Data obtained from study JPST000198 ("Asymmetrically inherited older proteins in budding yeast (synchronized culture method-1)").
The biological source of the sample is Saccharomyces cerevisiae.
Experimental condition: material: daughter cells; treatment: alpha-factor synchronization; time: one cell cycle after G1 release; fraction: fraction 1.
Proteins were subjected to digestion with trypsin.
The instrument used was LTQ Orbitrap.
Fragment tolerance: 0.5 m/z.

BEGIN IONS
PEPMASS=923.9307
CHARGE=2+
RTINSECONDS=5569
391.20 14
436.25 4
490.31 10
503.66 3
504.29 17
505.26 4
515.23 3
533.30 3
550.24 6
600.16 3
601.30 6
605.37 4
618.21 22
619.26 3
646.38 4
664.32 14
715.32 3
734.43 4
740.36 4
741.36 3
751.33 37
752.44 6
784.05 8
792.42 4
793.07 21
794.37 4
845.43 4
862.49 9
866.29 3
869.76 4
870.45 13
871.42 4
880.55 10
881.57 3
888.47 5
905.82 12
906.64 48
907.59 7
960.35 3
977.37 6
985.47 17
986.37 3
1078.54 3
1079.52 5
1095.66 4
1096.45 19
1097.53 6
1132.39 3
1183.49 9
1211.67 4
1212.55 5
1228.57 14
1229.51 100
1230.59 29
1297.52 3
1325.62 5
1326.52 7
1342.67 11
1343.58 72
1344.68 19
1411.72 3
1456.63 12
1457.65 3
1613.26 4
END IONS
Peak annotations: 391.20 -> b3, 504.29 -> b4, 505.26 -> b4 isotope, 601.30 -> b5-NH3, 618.21 -> b5, 619.26 -> b5 isotope, 715.32 -> b6, 740.36 -> y7-NH3, 784.05 -> y14-H2O 2+, 793.07 -> y14 2+, 845.43 -> b7-NH3, 862.49 -> b7, 870.45 -> y8, 871.42 -> y8 isotope, 960.35 -> b8-NH3, 977.37 -> b8, 985.47 -> y9, 986.37 -> y9 isotope, 1211.67 -> y11-H2O, 1212.55 -> y11-NH3, 1229.51 -> y11, 1230.59 -> y11 isotope, 1325.62 -> y12-H2O, 1326.52 -> y12-NH3, 1343.58 -> y12, 1344.68 -> y12 isotope, 1456.63 -> y13, 1457.65 -> y13 isotope
Candidate sequences:
1) DFQINPFDLSNNSDSK(+6.02) 0.99
Theoretical neutral mass: 1845.8477 Da | Backbone bonds with an ion: 7 of 15 | Neutral mass: 1845.847 Da | Residues the ladder does not order: D1-F2, L9-K16